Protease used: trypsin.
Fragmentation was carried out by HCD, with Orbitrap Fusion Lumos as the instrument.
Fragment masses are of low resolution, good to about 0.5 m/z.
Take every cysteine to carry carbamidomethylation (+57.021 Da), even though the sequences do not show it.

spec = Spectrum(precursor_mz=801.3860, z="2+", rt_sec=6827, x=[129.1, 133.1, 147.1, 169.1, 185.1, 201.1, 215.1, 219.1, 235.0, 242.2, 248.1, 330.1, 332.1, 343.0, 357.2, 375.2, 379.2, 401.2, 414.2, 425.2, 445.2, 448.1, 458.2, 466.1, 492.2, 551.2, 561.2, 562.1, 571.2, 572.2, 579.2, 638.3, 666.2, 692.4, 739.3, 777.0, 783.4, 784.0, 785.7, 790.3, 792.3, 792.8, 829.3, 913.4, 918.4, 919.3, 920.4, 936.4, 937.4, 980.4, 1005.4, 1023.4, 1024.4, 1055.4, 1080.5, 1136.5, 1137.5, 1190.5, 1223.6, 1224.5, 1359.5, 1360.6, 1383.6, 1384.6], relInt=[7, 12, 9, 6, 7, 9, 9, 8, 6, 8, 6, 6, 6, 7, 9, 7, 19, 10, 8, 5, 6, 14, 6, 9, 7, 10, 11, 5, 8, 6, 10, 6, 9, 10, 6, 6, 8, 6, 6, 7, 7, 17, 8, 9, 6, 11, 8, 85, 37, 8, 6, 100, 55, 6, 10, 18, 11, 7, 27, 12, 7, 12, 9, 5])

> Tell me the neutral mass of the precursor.
1600.757 Da, found by subtracting 1.00728 from the m/z and multiplying the difference by 2.

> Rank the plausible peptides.
FACSISPFSIESTR (99%)

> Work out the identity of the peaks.
201.1  b2-H2O
219.1  b2
379.2  b3
448.1  b4-H2O
466.1  b4
492.2  y4
551.2  a5
561.2  b5-H2O
562.1  b5-H2O isotope
579.2  b5
638.3  a6
666.2  b6
692.4  y6
792.3  precursor-H2O++
918.4  y8-H2O
936.4  y8
937.4  y8 isotope
980.4  b9-NH3
1005.4  y9-H2O
1023.4  y9
1024.4  y9 isotope
1136.5  y10
1137.5  y10 isotope
1223.6  y11
1224.5  y11 isotope
1383.6  y12
1384.6  y12 isotope

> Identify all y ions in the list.
y4, y6, y8, y9, y10, y11 and y12.

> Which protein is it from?
Krueppel-like factor 12 (Klf12, O35738), residues 288 to 301.

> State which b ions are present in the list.
b2, b3, b4, b5 and b6.

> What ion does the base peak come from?
The m/z 1023.4 peak is y9, meaning the last 9 residues (SPFSIESTR), charge 1+.